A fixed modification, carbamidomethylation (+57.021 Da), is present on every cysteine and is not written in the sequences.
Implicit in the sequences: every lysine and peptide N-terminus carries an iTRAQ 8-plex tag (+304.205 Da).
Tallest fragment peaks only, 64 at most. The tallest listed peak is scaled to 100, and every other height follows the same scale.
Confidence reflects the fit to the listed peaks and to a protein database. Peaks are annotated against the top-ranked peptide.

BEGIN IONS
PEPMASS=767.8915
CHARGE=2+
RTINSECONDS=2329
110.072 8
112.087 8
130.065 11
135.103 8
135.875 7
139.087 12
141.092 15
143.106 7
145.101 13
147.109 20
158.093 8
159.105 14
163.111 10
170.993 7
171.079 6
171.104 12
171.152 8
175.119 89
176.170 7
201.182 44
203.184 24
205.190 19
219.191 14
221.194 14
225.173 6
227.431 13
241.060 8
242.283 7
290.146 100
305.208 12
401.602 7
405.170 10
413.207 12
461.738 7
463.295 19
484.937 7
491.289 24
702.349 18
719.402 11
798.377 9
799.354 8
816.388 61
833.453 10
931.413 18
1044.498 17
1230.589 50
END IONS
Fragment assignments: {"y1": 175.119, "y2": 290.146, "y3": 405.170, "y6": 702.349, "y7": 816.388, "y8": 931.413, "y9": 1044.498, "b1": 491.289, "b3": 719.402, "b4": 833.453, "y1-NH3": 158.093, "y7-H2O": 798.377, "y7-NH3": 799.354, "a1": 463.295, "internal-PTVD": 413.207, "imm. R-NH3": 112.087}
Ranking:
1. WIDNPTVDDR (99%)
Calculated monoisotopic mass: 1533.7730 Da
Bond coverage: 7 of 9
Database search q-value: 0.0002
Observed mass: 1533.768 Da

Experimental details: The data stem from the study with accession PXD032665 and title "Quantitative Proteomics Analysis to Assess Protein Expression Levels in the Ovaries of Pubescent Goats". The sample originates from Capra hircus. Protein digestion was performed with trypsin. Acquired on Q Exactive HF.